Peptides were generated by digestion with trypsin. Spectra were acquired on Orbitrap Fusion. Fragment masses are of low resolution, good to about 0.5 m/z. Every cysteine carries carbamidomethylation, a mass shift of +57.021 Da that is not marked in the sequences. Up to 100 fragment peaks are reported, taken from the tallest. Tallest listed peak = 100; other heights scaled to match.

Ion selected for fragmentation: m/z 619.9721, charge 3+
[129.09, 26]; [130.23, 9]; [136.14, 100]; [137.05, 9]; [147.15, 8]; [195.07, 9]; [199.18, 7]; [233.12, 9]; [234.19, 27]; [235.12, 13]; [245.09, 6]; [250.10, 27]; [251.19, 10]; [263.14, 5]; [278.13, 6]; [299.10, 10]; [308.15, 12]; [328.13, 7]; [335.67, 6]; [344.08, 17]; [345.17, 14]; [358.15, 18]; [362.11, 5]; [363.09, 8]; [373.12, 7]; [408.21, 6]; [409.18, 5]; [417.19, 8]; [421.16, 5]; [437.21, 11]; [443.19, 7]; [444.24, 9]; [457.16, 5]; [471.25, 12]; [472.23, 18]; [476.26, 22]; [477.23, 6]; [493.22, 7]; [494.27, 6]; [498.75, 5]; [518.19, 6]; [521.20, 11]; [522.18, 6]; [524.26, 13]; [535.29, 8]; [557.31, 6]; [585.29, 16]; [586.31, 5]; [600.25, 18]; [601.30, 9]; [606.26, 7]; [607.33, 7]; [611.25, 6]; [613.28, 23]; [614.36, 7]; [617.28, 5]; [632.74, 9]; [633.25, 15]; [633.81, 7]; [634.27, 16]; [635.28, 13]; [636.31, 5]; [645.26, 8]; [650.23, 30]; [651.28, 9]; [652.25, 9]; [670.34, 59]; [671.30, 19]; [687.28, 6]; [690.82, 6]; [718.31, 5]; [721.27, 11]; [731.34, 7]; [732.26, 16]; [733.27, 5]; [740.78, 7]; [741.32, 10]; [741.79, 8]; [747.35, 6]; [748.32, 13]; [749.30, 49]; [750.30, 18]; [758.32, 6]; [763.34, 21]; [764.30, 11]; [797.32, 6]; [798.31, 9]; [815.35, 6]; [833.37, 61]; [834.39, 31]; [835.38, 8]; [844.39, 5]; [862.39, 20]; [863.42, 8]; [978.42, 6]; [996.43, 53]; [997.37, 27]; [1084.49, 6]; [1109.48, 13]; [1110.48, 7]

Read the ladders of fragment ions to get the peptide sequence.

The neutral mass is 1856.894 Da for the 3+ precursor at m/z 619.9721.

y series, C-terminal end first, starting from the mass of water plus a proton (19.018):
y1 147.15: +128.13 = K/Q
y2 234.19: +87.04 = S
y3 363.09: +128.90 = E
y4 476.26: +113.17 = L/I
y5 613.28: +137.02 = H
y6 670.34: +57.06 = G
y7 833.37: +163.03 = Y
y8 996.43: +163.06 = Y
y9 1109.48: +113.05 = L/I
Difference between MH+ and the last y ion: 748.42 = a gap, not read here

Series: b; read from: N-terminus; start: a proton (1.007):
b2 278.13: +277.12 = a mass that would fit N + Y
b4 535.29: +257.16 = a mass that would fit A + W, or C(+57.02) + P, or E + K/Q, or R + T
b5 650.23: +114.94 = D
b6 749.30: +99.07 = V
b7 862.39: +113.09 = L/I

Partial sequence: [277.12 Da][257.16 Da]DVLYYGHLES(K/Q). Each L may be isoleucine.

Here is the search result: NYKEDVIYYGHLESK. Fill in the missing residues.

277.12 Da is NY, whose residues add up to 277.106.
257.16 Da is KE, whose residues add up to 257.138.
Calculated mass 1856.894 Da; observed 1856.894 Da.

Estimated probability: 99%
Ions assigned: 129.09 -> y1-H2O | 136.14 -> imm(Y) | 147.15 -> y1 | 234.19 -> y2 | 250.10 -> a2 | 278.13 -> b2 | 335.67 -> y6²⁺ | 363.09 -> y3 | 417.19 -> y7²⁺ | 476.26 -> y4 | 477.23 -> y4+i | 498.75 -> y8²⁺ | 518.19 -> b4-NH3 | 535.29 -> b4 | 613.28 -> y5 | 614.36 -> y5+i | 633.25 -> b5-NH3 | 650.23 -> b5 | 651.28 -> b5+i | 670.34 -> y6 | 671.30 -> y6+i | 721.27 -> a6 | 731.34 -> b6-H2O | 732.26 -> b6-NH3 | 733.27 -> b6-NH3+i | 748.32 -> b12²⁺ | 749.30 -> b6 | 750.30 -> b6+i | 815.35 -> y7-H2O | 833.37 -> y7 | 834.39 -> y7+i | 844.39 -> b7-H2O | 862.39 -> b7 | 863.42 -> b7+i | 978.42 -> y8-H2O | 996.43 -> y8 | 997.37 -> y8+i | 1109.48 -> y9 | 1110.48 -> y9+i